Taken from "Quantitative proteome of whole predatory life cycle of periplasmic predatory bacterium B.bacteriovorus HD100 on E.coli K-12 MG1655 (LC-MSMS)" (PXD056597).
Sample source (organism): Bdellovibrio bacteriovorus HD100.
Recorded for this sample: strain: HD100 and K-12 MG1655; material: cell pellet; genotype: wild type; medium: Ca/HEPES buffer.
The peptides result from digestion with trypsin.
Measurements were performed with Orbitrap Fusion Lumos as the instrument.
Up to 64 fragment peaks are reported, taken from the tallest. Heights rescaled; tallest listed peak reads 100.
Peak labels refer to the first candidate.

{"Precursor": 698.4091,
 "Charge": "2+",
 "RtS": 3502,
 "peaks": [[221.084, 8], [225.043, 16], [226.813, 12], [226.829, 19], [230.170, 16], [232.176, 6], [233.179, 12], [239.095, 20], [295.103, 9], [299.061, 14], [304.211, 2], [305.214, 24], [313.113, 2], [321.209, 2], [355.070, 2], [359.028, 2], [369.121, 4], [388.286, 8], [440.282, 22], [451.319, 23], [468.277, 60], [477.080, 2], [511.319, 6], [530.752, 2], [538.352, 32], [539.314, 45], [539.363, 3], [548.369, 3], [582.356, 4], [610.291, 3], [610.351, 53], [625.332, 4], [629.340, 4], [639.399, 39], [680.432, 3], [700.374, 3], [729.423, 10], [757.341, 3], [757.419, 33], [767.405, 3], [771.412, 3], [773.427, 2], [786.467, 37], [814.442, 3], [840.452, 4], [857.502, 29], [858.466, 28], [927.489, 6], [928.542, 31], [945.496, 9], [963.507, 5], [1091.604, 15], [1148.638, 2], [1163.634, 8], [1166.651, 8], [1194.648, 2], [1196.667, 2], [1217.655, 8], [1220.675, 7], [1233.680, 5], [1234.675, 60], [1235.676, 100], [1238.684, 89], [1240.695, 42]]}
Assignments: {"305.214": "tag ion", "440.282": "a1", "451.319": "y1", "468.277": "b1", "511.319": "a2", "538.352": "y2", "539.314": "b2", "582.356": "a3", "610.351": "b3", "639.399": "y3", "729.423": "a4", "757.419": "b4", "786.467": "y4", "840.452": "b5-H2O", "857.502": "y5", "858.466": "b5", "927.489": "b6-H2O", "928.542": "y6", "945.496": "b6"}
Candidates:
1) [+304.2071]-YAAFTSK[+304.2071] (high)
Molecular formula: C53[13C]14H104N10[15N]4O17; Theoretical neutral mass: 1394.8055 Da; Precursor mass error: -1.3 ppm; Matched intensity: 47%; Source protein: Transcriptional regulator, AraC family (araC, Q6MPN7); Location: 100-106; Taxon: Bdellovibrio bacteriovorus; Order not fixed by the main ion series: none